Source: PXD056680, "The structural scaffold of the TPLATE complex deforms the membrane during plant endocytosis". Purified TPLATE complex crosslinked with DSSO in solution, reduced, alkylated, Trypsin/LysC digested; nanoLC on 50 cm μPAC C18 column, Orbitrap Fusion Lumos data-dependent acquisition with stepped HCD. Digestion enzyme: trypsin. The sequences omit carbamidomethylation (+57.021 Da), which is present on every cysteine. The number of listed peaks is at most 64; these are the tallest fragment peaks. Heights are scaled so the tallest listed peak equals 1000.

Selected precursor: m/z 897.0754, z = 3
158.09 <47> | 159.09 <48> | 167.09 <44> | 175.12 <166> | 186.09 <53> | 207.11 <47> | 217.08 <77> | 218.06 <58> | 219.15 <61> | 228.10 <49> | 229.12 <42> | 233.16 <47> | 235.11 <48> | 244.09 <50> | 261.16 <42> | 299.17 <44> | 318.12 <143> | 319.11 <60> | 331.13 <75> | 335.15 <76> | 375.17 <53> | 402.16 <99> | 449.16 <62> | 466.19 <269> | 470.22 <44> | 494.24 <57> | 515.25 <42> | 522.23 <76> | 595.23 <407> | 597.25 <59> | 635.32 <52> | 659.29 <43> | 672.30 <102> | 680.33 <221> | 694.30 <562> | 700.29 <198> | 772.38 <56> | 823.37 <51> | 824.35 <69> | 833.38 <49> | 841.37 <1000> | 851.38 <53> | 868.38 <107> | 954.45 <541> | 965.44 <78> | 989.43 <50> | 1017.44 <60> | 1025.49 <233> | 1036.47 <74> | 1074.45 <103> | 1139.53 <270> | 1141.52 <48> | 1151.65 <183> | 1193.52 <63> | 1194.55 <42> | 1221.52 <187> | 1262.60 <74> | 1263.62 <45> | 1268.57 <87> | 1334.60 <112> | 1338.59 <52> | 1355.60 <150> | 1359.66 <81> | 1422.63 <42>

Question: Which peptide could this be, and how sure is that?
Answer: GCTMLHPGYGFLSENALFVEMCR, very high, 99%

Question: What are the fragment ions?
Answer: 175.12 is y(1), 335.15 is y(2), 466.19 is y(3), 595.23 is y(4), 694.30 is y(5), 841.37 is y(6), 954.45 is y(7), 1025.49 is y(8), 1139.53 is y(9), 1268.57 is y(10), 1355.60 is y(11), 218.06 is b(2), 319.11 is b(3), 700.29 is b(6), 1074.45 is b(10), 1221.52 is b(11), 1334.60 is b(12), 868.38 is b(16)^2+, 158.09 is y(1)-NH3, 318.12 is y(2)-NH3, 449.16 is y(3)-NH3, 1338.59 is y(11)-NH3, 672.30 is a(6), 1193.52 is a(11), 186.09 is internal-NA, 217.08 is internal-SE, 229.12 is internal-VE, 233.16 is internal-FL-CO, 244.09 is internal-EN, 261.16 is internal-FL, 299.17 is internal-NAL, 331.13 is internal-SEN, 375.17 is internal-PGYG, 402.16 is internal-SENA, 522.23 is internal-PGYGF, 635.32 is internal-PGYGFL

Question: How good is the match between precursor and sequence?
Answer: The calculated m/z comes out at 897.0725, for an error of +3.2 ppm.

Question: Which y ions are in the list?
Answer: y1, y2, y3, y4, y5, y6, y7, y8, y9, y10 and y11.